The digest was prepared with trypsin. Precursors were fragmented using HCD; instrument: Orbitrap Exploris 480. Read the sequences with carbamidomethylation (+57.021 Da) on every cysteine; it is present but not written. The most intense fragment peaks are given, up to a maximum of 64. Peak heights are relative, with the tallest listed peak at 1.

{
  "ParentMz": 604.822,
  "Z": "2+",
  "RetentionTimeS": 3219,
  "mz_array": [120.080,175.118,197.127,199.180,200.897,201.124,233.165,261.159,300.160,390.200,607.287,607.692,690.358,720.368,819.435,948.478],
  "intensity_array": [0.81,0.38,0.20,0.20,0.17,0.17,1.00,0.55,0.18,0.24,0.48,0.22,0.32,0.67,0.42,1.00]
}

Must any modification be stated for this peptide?
No reportable modification.

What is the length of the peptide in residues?
Its length is 10 residues.

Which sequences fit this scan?
FLEVLMDSVR (0.99)

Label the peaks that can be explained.
120.080 Imm-F, 175.118 y1+, 233.165 a2+, 261.159 b2+, 390.200 b3+, 607.287 y5+, 720.368 y6+, 819.435 y7+, 948.478 y8+

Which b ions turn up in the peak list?
b2 and b3.

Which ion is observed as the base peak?
m/z 948.478 represents y8+, namely the last 8 residues (EVLMDSVR), charge 1+.